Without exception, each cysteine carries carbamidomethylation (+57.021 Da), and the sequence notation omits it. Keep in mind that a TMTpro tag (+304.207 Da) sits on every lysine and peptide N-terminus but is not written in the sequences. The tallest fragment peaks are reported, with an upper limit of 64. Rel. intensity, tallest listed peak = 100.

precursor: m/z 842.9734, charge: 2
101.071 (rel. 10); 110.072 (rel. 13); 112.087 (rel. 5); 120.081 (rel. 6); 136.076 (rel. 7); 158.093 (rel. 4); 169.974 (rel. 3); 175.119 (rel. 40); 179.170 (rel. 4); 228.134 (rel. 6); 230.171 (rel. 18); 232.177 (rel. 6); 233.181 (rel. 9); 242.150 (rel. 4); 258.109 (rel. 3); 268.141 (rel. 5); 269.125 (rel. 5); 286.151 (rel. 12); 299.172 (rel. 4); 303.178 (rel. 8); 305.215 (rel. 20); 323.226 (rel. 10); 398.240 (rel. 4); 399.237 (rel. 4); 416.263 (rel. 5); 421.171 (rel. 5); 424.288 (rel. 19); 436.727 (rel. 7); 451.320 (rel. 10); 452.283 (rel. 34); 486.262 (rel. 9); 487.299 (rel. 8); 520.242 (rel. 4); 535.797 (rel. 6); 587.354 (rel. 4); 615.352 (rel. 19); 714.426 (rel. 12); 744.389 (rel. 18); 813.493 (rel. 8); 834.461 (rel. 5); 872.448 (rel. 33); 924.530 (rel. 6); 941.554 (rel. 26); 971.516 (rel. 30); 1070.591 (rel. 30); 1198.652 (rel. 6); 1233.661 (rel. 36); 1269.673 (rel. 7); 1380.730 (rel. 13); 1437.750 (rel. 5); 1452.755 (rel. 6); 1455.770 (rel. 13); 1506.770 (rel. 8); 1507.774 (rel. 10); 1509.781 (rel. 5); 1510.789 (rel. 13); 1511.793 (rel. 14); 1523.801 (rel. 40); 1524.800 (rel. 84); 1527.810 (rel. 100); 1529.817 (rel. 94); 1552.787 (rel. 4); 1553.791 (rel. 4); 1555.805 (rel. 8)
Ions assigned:
  101.071 Q immonium
  112.087 R-NH3 immonium
  120.081 F immonium
  136.076 Y immonium
  158.093 y1-NH3+
  175.119 y1+
  228.134 int(QV)
  242.150 int(IQ)
  258.109 int(EQ)
  286.151 y2-NH3+
  299.172 int(VQA)
  303.178 y2+
  305.215 whole tag
  398.240 int(VVQA)
  399.237 y3-NH3+
  416.263 y3+
  421.171 int(YEQ)
  424.288 a1+
  452.283 b1+
  487.299 y4+
  520.242 int(YEQV)
  535.797 y9++
  587.354 a2+
  615.352 b2+
  714.426 y6+
  744.389 b3+
  813.493 y7+
  834.461 p-NH3++
  872.448 b4+
  924.530 y8-NH3+
  941.554 y8+
  971.516 b5+
  1070.591 b6+
  1198.652 b7+
  1233.661 y10+
  1269.673 b8+
Candidate: FYEQVVQAIQR [secure]
Mods: only the fixed ones; Monoisotopic mass: 1683.9269 Da; Matched intensity: 47%; Bond coverage: 10 of 10; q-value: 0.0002; Source protein: Protein pelota homolog (PELO, Q9BRX2); Position in protein: 185-195; Measured neutral mass: 1683.932 Da

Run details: The sample: organism: Homo sapiens; influenza A virus; strain: A549; material: cells; fraction: F13. Proteolysis: trypsin. For these spectra the fragmentation method was HCD.